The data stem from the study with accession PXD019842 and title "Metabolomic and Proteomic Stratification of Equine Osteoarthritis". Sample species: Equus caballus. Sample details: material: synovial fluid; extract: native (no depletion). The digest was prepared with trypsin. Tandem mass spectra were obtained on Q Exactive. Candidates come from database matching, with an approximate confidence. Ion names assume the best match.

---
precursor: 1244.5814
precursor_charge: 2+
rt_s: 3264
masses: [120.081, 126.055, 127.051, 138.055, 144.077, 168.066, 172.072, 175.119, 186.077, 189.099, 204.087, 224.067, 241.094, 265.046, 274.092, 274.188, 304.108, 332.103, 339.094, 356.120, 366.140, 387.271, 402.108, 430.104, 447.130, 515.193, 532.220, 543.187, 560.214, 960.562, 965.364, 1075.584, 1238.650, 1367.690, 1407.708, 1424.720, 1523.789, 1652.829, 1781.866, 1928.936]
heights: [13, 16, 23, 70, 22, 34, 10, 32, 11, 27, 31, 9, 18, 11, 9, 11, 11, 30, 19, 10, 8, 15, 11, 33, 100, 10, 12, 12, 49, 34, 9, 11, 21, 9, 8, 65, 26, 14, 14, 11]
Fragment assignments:
| m/z | ion |
|---|---|
| 175.119 | y1 +R |
| 274.188 | y2 +V |
| 387.271 | y3 +I |
| 960.562 | y8 |
| 1075.584 | y9 +D |
| 1238.650 | y10 +Y |
| 1367.690 | y11 +E |
| 1424.720 | y12 +G |
| 1523.789 | y13 +V |
| 1652.829 | y14 +E |
| 1781.866 | y15 +E |
| 1928.936 | y16 +F |
| 172.072 | b1 +[+57.0215]-N |
| 332.103 | b2 +C[+57.0215] |
| 447.130 | b3 +D |
| 560.214 | b4 +L |
| 965.364 | b7 +FEE |
| 430.104 | b3-NH3 |
| 543.187 | b4-NH3 |
| 144.077 | a1 |
| 304.108 | a2 |
| 532.220 | a4 |
| 120.081 | immonium F |
Top candidate: [+57.0215]-NC[+57.0215]DLFEEVGEYDFQNALIVR (85%)
Chemical formula: C109H162N28O37S | Calculated mass: 2487.1376 Da | Error: +4.3 ppm | Intensity explained: 63% | Bonds covered: 15 of 19 | Source protein: Albumin (ALB, P35747) | Taxon: Equus caballus